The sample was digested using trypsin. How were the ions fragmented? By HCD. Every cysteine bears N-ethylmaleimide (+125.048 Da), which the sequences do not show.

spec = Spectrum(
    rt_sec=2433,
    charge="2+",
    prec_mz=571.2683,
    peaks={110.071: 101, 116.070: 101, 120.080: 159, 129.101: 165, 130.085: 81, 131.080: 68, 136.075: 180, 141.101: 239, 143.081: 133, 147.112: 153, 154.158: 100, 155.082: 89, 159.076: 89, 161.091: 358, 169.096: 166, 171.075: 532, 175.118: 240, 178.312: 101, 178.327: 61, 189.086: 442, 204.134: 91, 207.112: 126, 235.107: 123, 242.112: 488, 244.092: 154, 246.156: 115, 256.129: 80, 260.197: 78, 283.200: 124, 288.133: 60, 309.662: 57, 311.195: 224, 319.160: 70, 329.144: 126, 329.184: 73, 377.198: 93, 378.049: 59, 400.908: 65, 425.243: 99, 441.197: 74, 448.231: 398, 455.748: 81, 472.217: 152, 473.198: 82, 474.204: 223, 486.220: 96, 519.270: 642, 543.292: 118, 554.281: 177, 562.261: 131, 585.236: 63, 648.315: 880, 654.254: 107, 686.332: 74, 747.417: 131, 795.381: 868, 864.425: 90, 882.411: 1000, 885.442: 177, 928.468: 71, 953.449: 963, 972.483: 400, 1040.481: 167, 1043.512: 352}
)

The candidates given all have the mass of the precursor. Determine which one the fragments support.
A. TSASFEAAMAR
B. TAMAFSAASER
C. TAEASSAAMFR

Choice A, TSASFEAAMAR.

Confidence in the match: 0.99
Ions assigned: y1 (175.118), y2 (246.156), y3 (377.198), y4 (448.231), y5 (519.270), y6 (648.315), y7 (795.381), y8 (882.411), y9 (953.449), y10 (1040.481), b2 (189.086), b2-H2O (171.075), b3-H2O (242.112), b4-H2O (329.144), a2 (161.091), precursor-H2O++ (562.261), int(SA-CO) (131.080), int(AA) (143.081), int(SA) (159.076), int(SF-CO) (207.112), int(SF) (235.107), F immonium (120.080)